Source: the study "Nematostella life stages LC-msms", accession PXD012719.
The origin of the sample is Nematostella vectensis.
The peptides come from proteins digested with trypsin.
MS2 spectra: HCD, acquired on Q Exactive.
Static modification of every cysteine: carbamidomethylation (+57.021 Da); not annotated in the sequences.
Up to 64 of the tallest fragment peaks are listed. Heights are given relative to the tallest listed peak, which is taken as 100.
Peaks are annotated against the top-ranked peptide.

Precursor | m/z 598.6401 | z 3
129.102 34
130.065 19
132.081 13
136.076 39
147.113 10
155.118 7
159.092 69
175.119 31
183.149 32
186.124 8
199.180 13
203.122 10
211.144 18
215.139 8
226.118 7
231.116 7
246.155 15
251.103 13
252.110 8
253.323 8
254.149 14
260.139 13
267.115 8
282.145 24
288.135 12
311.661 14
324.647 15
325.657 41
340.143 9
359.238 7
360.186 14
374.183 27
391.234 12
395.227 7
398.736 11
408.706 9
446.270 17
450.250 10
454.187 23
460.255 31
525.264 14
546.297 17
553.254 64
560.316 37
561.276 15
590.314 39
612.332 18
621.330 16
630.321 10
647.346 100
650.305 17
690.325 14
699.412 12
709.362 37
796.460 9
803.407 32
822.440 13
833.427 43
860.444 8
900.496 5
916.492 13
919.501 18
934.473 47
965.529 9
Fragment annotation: 647.346 [y6], 159.092 [immonium W], 553.254 [b5], 934.473 [y8], 833.427 [y7], 325.657 [b6²⁺], 560.316 [y5], 183.149 [int(PL-CO)], 175.119 [y1], 374.183 [b7²⁺], 454.187 [b4], 211.144 [int(PL)], 612.332 [y11-H2O²⁺], 446.270 [y4], 650.305 [b6], 621.330 [y11²⁺], 246.155 [y2], 260.139 [int(TW-CO)], 288.135 [int(TW)], 630.321 [y6-NH3], 340.143 [b3], 408.706 [y7-NH3²⁺], 215.139 [int(LT)], 860.444 [b8], 252.110 [int(HN)], 359.238 [y3]
Proposed sequence: AMHNVPPLTWSNSIAR, firm, 99%
PTMs: none
Molecular formula: C79H124N24O22S
Theoretical neutral mass: 1792.9043 Da
Mass error: -3.2 ppm
Bond coverage: 13 of 15
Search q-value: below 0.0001
Protein: SCP domain-containing protein (NEMVEDRAFT_v1g233975, A7RH92)
Location: 17-32
Precursor neutral mass: 1792.898 Da
Order taken from the database: A1-H3